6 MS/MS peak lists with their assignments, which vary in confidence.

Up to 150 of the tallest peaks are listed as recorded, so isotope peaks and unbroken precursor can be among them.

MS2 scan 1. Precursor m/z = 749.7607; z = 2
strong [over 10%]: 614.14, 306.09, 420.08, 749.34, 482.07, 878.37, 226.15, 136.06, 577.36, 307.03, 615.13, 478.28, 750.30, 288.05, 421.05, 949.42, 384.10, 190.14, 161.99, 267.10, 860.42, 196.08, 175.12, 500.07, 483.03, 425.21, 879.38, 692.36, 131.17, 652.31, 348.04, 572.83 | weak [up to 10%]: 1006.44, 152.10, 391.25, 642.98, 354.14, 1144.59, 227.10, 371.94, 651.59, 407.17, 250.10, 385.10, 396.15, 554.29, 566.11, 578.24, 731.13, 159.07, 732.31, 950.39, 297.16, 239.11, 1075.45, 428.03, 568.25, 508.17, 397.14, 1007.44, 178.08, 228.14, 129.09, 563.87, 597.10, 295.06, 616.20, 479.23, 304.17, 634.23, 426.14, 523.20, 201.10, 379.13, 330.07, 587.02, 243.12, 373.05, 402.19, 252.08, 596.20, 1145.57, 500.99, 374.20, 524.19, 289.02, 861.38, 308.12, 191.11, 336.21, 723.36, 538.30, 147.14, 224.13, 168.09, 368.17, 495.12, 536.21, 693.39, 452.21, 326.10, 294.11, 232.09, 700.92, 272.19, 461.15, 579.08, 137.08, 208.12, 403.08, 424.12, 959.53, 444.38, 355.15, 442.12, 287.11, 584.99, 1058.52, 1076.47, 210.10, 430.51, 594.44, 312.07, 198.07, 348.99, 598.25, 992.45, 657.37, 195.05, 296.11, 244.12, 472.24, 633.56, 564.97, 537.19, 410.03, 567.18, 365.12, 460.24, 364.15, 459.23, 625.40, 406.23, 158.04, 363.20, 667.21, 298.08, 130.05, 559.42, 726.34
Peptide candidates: {"S(ph)ASS(ph)GAEGDVSSER": "50%", "SAS(ph)S(ph)GAEGDVSSER": "50%"}
Organism: Mus musculus
Assigned peaks for the first candidate: 175.12 y1; 228.14 b3-H3PO4; 239.11 b2; 287.11 y2-NH3; 304.17 y2; 326.10 b3; 391.25 y3; 452.21 b5-H3PO4; 460.24 y4-H2O; 461.15 y4-NH3; 478.28 y4; 479.23 y4 isotope; 523.20 b6-H3PO4; 577.36 y5; 578.24 y5 isotope; 652.31 b7-H3PO4; 692.36 y6; 693.39 y6 isotope; 860.42 y8-H2O; 878.37 y8; 879.38 y8 isotope; 949.42 y9; 950.39 y9 isotope; 1006.44 y10; 1007.44 y10 isotope; 1075.45 y11-H3PO4; 1076.47 y11-H3PO4 isotope

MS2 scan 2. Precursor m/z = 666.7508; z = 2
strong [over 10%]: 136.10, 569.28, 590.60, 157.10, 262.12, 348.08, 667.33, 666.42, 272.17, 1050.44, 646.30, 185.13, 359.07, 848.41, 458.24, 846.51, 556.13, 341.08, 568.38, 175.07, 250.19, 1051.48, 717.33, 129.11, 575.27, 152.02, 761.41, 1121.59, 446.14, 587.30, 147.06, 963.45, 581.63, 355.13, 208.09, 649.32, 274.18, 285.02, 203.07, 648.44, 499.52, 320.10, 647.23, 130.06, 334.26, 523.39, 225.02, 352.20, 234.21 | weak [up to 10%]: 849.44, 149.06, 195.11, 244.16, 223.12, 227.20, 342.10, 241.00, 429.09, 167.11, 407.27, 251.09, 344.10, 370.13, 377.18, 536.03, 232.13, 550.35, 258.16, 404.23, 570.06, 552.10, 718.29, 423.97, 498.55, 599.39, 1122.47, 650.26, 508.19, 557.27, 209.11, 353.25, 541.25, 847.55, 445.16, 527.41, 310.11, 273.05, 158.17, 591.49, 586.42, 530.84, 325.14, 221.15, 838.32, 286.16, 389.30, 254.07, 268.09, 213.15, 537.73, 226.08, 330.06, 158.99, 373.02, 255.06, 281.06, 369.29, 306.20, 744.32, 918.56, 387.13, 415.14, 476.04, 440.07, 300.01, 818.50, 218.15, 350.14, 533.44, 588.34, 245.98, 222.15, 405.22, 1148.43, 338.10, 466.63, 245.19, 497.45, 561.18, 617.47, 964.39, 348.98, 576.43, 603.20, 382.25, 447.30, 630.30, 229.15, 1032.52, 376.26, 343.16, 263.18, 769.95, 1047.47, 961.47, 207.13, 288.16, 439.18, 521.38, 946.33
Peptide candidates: {"LASDSDAES(ph)DSR": "85%", "LASDSDAESDS(ph)R": "10%"}
Organism: Mus musculus
Assigned peaks for the first candidate: 157.10 a2; 167.11 b2-H2O; 175.07 y1; 185.13 b2; 244.16 a3 or y2-H2O; 254.07 b3-H2O; 262.12 y2; 272.17 b3; 359.07 y3-H2O or a4; 369.29 b4-H2O; 377.18 y3; 387.13 b4; 446.14 y4-H3PO4 or a5; 575.27 y5-H3PO4; 576.43 y5-H3PO4 isotope; 646.30 y6-H3PO4; 647.23 y6-H3PO4 isotope; 744.32 y6; 761.41 y7-H3PO4 or a8; 848.41 y8-H3PO4; 849.44 y8-H3PO4 isotope; 946.33 y8; 963.45 y9-H3PO4; 964.39 y9-H3PO4 isotope; 1050.44 y10-H3PO4; 1051.48 y10-H3PO4 isotope; 1148.43 y10

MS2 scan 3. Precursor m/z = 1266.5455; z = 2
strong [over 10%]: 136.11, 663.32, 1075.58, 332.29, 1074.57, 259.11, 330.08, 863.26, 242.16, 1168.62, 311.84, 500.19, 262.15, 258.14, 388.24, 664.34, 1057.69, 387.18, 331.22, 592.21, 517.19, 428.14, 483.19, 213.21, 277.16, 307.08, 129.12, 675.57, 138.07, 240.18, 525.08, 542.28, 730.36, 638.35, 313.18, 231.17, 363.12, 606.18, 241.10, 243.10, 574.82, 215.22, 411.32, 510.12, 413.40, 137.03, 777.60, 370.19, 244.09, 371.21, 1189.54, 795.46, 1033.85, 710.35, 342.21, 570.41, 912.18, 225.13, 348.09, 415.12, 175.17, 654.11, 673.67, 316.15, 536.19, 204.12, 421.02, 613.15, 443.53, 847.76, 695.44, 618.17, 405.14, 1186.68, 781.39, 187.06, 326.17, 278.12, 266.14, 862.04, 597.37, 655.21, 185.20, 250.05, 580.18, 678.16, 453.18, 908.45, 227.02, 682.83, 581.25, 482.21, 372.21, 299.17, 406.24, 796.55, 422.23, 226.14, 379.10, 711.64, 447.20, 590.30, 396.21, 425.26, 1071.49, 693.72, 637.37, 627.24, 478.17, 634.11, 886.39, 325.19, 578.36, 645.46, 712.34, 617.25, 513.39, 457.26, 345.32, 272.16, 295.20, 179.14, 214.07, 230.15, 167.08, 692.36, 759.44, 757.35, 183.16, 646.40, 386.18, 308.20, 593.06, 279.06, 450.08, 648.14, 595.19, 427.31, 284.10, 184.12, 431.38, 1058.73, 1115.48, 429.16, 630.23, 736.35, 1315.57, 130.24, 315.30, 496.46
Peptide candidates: not identified

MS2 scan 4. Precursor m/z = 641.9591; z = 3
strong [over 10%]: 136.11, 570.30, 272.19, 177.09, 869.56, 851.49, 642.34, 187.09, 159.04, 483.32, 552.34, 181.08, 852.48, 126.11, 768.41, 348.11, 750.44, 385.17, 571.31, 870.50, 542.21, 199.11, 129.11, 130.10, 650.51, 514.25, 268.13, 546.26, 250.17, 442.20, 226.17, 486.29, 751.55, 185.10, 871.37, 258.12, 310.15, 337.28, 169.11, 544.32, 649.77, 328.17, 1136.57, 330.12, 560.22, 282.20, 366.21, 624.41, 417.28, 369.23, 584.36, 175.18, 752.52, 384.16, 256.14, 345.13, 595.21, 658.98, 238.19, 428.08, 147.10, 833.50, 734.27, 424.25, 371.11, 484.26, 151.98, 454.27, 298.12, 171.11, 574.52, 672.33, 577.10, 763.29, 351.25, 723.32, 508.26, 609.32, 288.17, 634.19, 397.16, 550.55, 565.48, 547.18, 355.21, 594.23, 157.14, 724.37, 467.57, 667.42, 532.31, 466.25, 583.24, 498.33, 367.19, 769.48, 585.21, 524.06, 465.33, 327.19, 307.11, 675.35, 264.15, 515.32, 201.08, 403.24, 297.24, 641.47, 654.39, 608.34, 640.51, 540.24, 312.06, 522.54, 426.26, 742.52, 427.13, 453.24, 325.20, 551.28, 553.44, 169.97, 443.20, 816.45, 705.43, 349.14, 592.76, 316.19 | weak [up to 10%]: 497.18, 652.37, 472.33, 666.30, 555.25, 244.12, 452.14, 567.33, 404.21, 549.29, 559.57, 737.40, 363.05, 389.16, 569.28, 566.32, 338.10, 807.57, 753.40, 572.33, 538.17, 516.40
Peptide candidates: {"KPASVSPTTPTS(ph)PTEGEAS": "55%", "KPASVSPTTPT(ph)SPTEGEAS": "20%", "KPASVSPTTPTSPTEGEAS(ph)": "15%", "KPASVSPTTPTSPT(ph)EGEAS": "5%"}
Organism: Mus musculus
Assigned peaks for the first candidate: 177.09 y2; 226.17 b2; 297.24 b3; 345.13 y4-H2O; 366.21 b4-H2O; 384.16 b4; 465.33 b5-H2O; 466.25 b5-NH3; 483.32 b5; 484.26 b5 isotope; 552.34 b6-H2O; 553.44 b6-H2O isotope; 570.30 b6; 571.31 b6 isotope; 666.30 b13 2+; 667.42 b7; 672.33 y7-H2O; 750.44 b8-H2O; 768.41 b8; 769.48 b8 isotope; 851.49 b9-H2O; 852.48 b9-H2O isotope; 869.56 b9; 870.50 b9 isotope; 1136.57 b12-H3PO4

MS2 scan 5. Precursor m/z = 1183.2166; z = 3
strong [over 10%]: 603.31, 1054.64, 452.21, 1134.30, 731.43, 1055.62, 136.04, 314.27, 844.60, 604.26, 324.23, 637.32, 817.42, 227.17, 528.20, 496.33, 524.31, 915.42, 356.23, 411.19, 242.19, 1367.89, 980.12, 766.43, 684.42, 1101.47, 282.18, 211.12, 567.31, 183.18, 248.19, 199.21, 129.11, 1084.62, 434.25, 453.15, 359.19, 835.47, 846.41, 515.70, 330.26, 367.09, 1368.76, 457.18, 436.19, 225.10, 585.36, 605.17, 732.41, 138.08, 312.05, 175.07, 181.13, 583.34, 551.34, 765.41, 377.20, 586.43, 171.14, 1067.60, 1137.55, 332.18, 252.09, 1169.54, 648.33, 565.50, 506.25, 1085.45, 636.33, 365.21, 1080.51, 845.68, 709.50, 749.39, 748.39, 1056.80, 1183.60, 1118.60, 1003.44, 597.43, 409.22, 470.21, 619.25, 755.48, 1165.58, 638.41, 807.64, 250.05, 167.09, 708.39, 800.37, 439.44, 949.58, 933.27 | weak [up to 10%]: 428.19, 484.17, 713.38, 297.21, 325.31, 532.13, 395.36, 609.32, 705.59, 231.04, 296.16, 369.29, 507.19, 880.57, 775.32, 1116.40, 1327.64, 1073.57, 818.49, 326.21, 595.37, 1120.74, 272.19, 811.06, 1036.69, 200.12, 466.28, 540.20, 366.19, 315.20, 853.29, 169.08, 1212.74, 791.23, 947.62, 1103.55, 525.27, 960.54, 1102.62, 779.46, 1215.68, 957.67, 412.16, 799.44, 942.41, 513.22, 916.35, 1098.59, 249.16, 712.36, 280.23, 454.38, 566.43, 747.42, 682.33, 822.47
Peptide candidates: unidentified

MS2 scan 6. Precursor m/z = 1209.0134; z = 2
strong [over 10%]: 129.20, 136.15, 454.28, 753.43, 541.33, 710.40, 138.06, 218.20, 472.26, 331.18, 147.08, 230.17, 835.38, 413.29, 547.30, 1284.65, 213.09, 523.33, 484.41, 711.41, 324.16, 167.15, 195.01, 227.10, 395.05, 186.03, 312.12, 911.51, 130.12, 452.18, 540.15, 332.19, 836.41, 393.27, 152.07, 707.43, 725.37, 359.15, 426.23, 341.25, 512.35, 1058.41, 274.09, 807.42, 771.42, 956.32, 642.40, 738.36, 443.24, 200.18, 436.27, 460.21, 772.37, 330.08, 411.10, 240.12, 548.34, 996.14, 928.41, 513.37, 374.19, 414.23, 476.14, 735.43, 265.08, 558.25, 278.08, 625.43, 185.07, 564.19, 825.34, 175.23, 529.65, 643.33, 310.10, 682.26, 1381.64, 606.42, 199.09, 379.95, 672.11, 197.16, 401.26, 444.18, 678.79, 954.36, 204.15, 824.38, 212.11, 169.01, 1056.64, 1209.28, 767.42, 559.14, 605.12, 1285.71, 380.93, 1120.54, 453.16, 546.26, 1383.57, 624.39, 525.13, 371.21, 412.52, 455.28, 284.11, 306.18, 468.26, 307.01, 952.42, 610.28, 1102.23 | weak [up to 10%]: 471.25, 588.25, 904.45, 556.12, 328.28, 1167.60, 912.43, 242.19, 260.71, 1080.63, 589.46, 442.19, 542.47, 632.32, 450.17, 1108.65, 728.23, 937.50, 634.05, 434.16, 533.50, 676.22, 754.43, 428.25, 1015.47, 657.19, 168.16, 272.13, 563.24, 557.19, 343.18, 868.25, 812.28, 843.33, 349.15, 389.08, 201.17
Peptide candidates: {"ETKLST(ph)EPS(ph)PEFSNYSEIAK": "75%", "ETKLSTEPS(ph)PEFS(ph)NYSEIAK": "10%", "ETKLS(ph)TEPS(ph)PEFSNYSEIAK": "10%"}
Organism: Mus musculus
Assigned peaks for the first candidate: 129.20 y1-H2O; 136.15 imm Y; 147.08 y1; 200.18 y2-H2O; 213.09 b2-H2O; 218.20 y2; 331.18 y3 or a3; 341.25 b3-H2O; 359.15 b3; 443.24 y4-NH3; 454.28 b4-H2O; 460.21 y4; 472.26 b4; 541.33 b5-H2O; 542.47 b5-H2O isotope; 547.30 y5; 642.40 b6-H3PO4; 710.40 y6; 711.41 y6 isotope; 771.42 b7-H3PO4; 807.42 y7-NH3; 824.38 y7; 911.51 y8; 912.43 y8 isotope; 1058.41 y9; 1284.65 y11; 1285.71 y11 isotope

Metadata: The sample under study is from Mus musculus. Instrument = Orbitrap Fusion Lumos. Expect fragment mass errors of up to 0.5 m/z.